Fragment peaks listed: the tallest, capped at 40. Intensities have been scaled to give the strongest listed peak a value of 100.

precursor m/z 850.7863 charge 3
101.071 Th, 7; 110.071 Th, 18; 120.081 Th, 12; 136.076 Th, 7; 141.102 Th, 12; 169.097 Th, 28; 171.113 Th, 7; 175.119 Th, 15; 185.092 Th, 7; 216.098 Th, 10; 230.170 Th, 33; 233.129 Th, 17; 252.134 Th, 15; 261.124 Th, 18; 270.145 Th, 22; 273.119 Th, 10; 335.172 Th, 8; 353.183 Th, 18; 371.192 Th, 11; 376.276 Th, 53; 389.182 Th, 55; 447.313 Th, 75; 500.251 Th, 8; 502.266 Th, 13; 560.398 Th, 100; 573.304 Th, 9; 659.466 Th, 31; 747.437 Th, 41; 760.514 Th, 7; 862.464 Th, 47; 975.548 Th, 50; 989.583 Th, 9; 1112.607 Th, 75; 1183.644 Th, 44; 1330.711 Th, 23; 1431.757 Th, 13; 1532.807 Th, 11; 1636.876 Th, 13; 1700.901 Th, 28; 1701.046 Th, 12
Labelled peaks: y1 (376.276) | y2 (447.313) | y3 (560.398) | y4 (659.466) | y5 (760.514) | y7 (989.583) | b2-H2O (185.092) | int SQG (273.119) | int PYQ (389.182) | int PYQI (502.266) | int PYQIA (573.304) | imm Q (101.071) | imm Y (136.076) | tag ion (230.170)
Best hit: TTPYQIAC[+57.0215]GISQGLADNTVIAK[+229.1629], probable
Modifications: carbamidomethylation on C8 and a TMT 6/10/11-plex tag on K22
Theoretical neutral mass: 2549.3362 Da
Error: +0.3 ppm
Explained intensity: 42%
Backbone bonds with an ion: 6 of 21
Protein match: Threonine--tRNA ligase 1, cytoplasmic (TARS1, P26639)
Position in protein: 100-121
Measured neutral mass: 2549.337 Da

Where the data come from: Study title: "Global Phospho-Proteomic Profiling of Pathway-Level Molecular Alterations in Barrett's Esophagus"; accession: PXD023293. Material from Homo sapiens was analysed. Recorded for this sample: material: esophageal biopsy; multiplexed: Barrett's esophagus, paired adjacent normal and non-Barrett's control biopsies. The peptides come from proteins digested with trypsin. The instrument in this experiment was Q Exactive HF-X. Fragment m/z values are singly charged equivalents where a charge could be assigned, and as recorded otherwise.